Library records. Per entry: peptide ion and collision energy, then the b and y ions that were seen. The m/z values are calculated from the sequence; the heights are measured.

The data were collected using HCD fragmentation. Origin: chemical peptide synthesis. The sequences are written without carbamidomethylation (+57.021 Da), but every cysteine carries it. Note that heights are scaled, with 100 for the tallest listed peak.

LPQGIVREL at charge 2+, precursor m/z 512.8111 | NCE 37
911.531	15 <y8>
893.520	1 <b8>
814.478	69 <y7>
686.420	100 <y6>
629.398	9 <y5>
608.377	1 <b6>
516.314	19 <y4>
456.269	31 <y8++>
447.264	1 <b8++>
417.246	12 <y3>
407.743	1 <y7++>
396.224	5 <b4>
339.203	1 <b3>
315.203	1 <y5++>
261.145	1 <y2>
211.144	8 <b2>
132.102	1 <y1>

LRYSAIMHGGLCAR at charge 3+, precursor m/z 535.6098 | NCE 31
1086.551	1 <b10>
1014.497	1 <y9>
901.413	5 <y8>
835.449	56 <b7>
770.373	29 <y7>
715.855	1 <b13++>
704.409	40 <b6>
680.337	3 <b12++>
668.318	7 <y12++>
633.314	100 <y6>
600.321	4 <b11++>
591.325	23 <b5>
576.292	19 <y5>
543.779	7 <b10++>
543.271	1 <y10++>
520.288	1 <b4>
519.271	4 <y4>
515.269	10 <b9++>
507.752	1 <y9++>
486.758	13 <b8++>
451.210	8 <y8++>
418.228	1 <b7++>
406.187	4 <y3>
385.690	57 <y7++>
352.708	1 <b6++>
296.166	1 <b5++>
270.192	2 <b2>
246.156	1 <y2>
217.132	1 <b3++>
175.119	9 <y1>

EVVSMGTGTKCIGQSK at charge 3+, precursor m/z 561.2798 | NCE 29
1267.613	1 <y12>
1136.573	4 <y11>
1079.551	1 <y10>
978.504	5 <y9>
921.482	2 <y8>
820.435	3 <y7>
776.895	1 <y15++>
727.361	47 <y14++>
692.340	5 <y6>
677.826	100 <y13++>
660.818	1 <b13++>
634.310	32 <y12++>
568.790	46 <y11++>
540.279	5 <y10++>
532.309	3 <y5>
489.755	4 <y9++>
461.245	1 <y8++>
419.225	6 <y4>
415.219	1 <b4>
410.721	1 <y7++>
362.203	1 <y3>
328.187	1 <b3>
234.145	7 <y2>
229.118	11 <b2>
147.113	3 <y1>

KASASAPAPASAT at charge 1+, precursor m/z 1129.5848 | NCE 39
939.489	3 <b11>
685.352	3 <y8>
684.367	15 <b8>
614.314	16 <y7>
613.330	11 <b7>
517.262	11 <y6>
516.278	28 <b6>
446.225	100 <y5>
445.241	14 <b5>
358.208	20 <b4>
349.172	6 <y4>
287.171	11 <b3>
278.135	10 <y3>
200.139	15 <b2>
191.103	4 <y2>
120.066	3 <y1>

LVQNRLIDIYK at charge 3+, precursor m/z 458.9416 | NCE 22
1065.641	1 <b9>
952.557	1 <b8>
764.455	1 <y6>
724.446	1 <b6>
651.371	2 <y5>
631.367	29 <y10++>
611.362	1 <b5>
581.833	100 <y9++>
538.287	3 <y4>
517.803	6 <y8++>
476.782	1 <b8++>
460.782	1 <y7++>
423.260	3 <y3>
419.269	1 <b7++>
362.727	1 <b6++>
341.218	1 <b3>
310.176	1 <y2>
306.185	1 <b5++>
213.160	11 <b2>
147.113	1 <y1>

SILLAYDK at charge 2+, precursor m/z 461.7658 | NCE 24
835.492	1 <y7>
722.408	100 <y6>
609.324	34 <y5>
498.329	1 <b5>
496.240	25 <y4>
427.292	1 <b4>
425.203	8 <y3>
418.250	1 <y7++>
361.708	5 <y6++>
314.207	11 <b3>
262.140	5 <y2>
201.123	34 <b2>
147.113	2 <y1>

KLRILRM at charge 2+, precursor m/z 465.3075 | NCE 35
688.429	15 <y5>
624.456	29 <b5>
532.328	59 <y4>
419.243	19 <y3>
401.260	41 <y6++>
398.287	32 <b3>
390.782	100 <b6++>
344.718	17 <y5++>
150.058	66 <y1>

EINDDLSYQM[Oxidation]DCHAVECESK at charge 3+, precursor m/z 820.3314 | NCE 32
1381.518	10 <y11>
1234.483	20 <y10>
1119.456	22 <y9>
1108.930	18 <y18++>
1051.909	13 <y17++>
994.395	23 <y16++>
959.425	21 <y8>
936.882	23 <y15++>
880.340	100 <y14++>
836.824	52 <y13++>
822.366	29 <y7>
755.292	21 <y12++>
751.329	36 <y6>
691.263	20 <y11++>
652.261	50 <y5>
587.231	8 <b5>
560.232	11 <y9++>
523.218	34 <y4>
472.204	8 <b4>
363.187	9 <y3>
357.177	8 <b3>
243.134	26 <b2>
234.145	48 <y2>
147.113	17 <y1>

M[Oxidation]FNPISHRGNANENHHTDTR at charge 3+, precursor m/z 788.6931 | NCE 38
1035.484	17 <y18++>
978.463	52 <y17++>
929.936	4 <y16++>
880.402	5 <y7>
873.394	14 <y15++>
629.300	13 <y5>
492.241	3 <y4>
409.154	16 <b3>
295.111	26 <b2>
276.167	100 <y2>
175.119	14 <y1>

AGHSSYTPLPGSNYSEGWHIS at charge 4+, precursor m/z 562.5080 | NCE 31
1333.581	7 <y12>
1179.506	4 <y10>
978.432	15 <y8>
914.437	50 <b9>
815.368	89 <y7>
801.353	7 <b8>
728.336	74 <y6>
704.300	100 <b7>
667.294	87 <y12++>
635.297	7 <b13++>
603.252	35 <b6>
599.294	100 <y5>
542.272	20 <y4>
457.722	8 <b9++>
440.189	12 <b5>
408.188	5 <y7++>
401.180	59 <b8++>
356.193	52 <y3>
353.157	31 <b4>
352.654	18 <b7++>
300.150	8 <y5++>
266.125	19 <b3>
219.134	13 <y2>
129.066	5 <b2>
110.071	76 <Imm-H>

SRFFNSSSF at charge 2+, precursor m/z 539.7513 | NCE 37
913.416	12 <b8>
826.384	19 <b7>
739.352	19 <b6>
652.320	40 <b5>
538.277	23 <b4>
391.209	9 <b3>
370.180	2 <b6++>
253.118	44 <y2>
244.140	13 <b2>
166.086	100 <y1>

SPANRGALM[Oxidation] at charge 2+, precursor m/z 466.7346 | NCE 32
767.416	25 <b8>
748.377	38 <y7>
677.340	17 <y6>
654.332	11 <b7>
423.219	38 <y8++>
279.137	7 <y2>
185.092	18 <b2>
166.053	100 <y1>